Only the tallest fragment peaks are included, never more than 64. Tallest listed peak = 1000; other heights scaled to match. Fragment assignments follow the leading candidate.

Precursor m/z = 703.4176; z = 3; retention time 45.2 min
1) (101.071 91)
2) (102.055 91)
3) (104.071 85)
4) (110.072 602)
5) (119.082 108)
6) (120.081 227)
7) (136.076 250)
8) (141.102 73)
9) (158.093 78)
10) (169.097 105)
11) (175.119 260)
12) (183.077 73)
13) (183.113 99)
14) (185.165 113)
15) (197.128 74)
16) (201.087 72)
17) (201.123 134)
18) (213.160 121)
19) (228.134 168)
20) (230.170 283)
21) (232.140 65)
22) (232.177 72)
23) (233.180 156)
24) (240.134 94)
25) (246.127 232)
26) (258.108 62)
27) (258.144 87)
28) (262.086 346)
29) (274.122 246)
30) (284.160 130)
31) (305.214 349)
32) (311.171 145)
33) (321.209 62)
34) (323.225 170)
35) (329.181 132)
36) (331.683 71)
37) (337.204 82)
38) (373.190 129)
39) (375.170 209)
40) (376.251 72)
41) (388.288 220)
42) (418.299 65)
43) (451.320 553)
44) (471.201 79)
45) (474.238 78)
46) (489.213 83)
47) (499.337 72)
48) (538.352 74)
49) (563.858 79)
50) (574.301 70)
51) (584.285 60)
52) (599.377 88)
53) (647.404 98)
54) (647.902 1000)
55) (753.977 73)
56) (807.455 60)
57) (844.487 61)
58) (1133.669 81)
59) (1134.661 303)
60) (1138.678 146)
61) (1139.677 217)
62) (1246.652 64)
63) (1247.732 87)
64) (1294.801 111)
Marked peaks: y1+ (451.320), y3++ (499.337), y4++ (563.858), y5++ (599.377), y6+ (1294.801), y6++ (647.902), y8++ (753.977), b3+ (228.134), b4+ (329.181), b5+ (489.213), b4-H2O+ (311.171), b5-H2O+ (471.201), b6-H2O+ (584.285), a2+ (101.071), int(GVT-H2O) (240.134), int(GVT) (258.144), int(C[Carbamidomethyl]IV) (373.190), int(TC[Carbamidomethyl]I) (375.170), int(VTC[Carbamidomethyl]I) (474.238), int(PAENK[TMTpro]) (844.487), imm. E (102.055), intact tag (305.214)
Leading candidate: AGVTC[Carbamidomethyl]IVLPAENK[TMTpro]K[TMTpro] (prob. 99%)
Chemical formula: C81[13C]14H164N20[15N]4O26S
Theoretical neutral mass: 2107.2320 Da
Error: -0.5 ppm
Matched intensity: 39%
Bond coverage: 9 of 13
Protein: Lon protease homolog, mitochondrial (LONP1, P36776)
Position in protein: 905-918
Measured neutral mass: 2107.231 Da
Residues the ladder does not order: A1-V3, V7-L8, N12-K13

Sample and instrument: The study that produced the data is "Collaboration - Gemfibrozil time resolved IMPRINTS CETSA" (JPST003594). The specimen is from Homo sapiens. Sample details: strain: PC3; fraction: 12. Cleavage enzyme: trypsin. MS/MS on Q Exactive, fragmentation by HCD.